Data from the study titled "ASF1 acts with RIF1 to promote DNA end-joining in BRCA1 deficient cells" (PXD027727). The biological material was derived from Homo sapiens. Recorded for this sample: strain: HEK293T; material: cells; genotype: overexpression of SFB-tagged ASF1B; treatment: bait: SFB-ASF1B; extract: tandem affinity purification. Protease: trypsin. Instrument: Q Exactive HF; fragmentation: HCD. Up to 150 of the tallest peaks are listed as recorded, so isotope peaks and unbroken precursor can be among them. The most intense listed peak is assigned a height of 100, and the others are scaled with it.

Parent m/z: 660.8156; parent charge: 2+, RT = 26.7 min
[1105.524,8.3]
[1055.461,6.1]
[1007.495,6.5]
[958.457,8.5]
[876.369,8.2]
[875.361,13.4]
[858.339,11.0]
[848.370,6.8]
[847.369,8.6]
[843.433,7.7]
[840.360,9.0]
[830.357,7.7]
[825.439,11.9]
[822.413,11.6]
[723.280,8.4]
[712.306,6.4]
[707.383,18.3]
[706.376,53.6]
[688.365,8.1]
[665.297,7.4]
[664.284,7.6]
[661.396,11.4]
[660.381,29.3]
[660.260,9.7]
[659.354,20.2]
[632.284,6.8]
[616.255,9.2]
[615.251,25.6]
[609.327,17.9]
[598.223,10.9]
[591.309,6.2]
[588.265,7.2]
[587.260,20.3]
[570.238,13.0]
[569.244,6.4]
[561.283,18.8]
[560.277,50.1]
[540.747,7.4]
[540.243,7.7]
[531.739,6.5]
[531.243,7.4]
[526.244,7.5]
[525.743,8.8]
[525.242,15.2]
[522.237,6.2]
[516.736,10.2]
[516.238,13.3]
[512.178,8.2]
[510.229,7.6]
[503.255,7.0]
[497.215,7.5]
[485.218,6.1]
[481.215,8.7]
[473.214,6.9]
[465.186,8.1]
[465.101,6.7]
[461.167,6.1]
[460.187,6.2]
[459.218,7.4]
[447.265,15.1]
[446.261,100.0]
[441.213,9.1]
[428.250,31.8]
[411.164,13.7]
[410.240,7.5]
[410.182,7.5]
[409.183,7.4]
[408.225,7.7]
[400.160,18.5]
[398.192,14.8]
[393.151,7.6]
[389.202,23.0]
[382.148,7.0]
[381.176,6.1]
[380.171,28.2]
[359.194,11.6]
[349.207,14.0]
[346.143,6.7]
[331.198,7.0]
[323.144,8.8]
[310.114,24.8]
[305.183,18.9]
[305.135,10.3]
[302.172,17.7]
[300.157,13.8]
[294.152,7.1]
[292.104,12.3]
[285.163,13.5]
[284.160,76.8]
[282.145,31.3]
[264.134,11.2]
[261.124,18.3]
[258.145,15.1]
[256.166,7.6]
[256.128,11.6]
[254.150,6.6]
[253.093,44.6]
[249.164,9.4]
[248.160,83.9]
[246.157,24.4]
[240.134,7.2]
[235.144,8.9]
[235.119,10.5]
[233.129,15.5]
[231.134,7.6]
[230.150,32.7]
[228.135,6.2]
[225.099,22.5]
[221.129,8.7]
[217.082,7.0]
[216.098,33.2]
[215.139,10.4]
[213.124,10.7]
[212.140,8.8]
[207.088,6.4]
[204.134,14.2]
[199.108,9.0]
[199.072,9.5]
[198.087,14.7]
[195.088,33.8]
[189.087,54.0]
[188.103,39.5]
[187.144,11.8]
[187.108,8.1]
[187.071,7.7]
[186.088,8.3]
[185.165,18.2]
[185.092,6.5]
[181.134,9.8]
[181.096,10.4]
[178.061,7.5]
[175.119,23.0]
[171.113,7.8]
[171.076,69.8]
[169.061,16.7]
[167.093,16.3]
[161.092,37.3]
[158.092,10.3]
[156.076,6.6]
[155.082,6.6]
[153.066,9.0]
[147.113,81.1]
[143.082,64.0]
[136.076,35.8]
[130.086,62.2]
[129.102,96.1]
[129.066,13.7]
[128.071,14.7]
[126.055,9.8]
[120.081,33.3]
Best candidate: NTFDHPYPTTK
Probability: 0.99
Other possibilities: none
Chemical formula: C60H85N15O19
Calculated monoisotopic mass: 1319.6146 Da
Precursor mass error: +1.5 ppm
Share of listed intensity explained: 41%
Backbone bonds with an ion: 9 of 10
Protein's organism: Homo sapiens
Measured neutral mass: 1319.617 Da
Matched peaks: 446.261 y4 | 129.102 y1-H2O | 248.160 y2 | 147.113 y1 | 130.086 y1-NH3 | 706.376 y6 | 188.103 a2 | 136.076 imm(Y) | 120.081 imm(F) | 216.098 b2 | 230.150 y2-H2O | 428.250 y4-H2O | 282.145 internal PTT-H2O | 615.251 b5 | 587.260 a5 | 400.160 internal FDH | 707.383 y6 isotope | 609.327 y5 | 447.265 y4 isotope | 198.087 b2-H2O | 349.207 y3 | 300.157 internal PTT | 875.361 b7 | 858.339 b7-NH3 | 598.223 b5-NH3 | 199.072 b2-NH3 | 249.164 y2 isotope | 616.255 b5 isotope | 847.369 a7 | 958.457 y8 | 1105.524 y9 | 876.369 b7 isotope | 688.365 y6-H2O | 843.433 y7 | 231.134 y2-NH3 | 497.215 internal FDHP | 588.265 a5 isotope | 331.198 y3-H2O | 848.370 a7 isotope | 346.143 b3-NH3 | 712.306 b6 | 460.187 b4-H2O | 591.309 y5-H2O | 1055.461 b9-H2O | 461.167 b4-NH3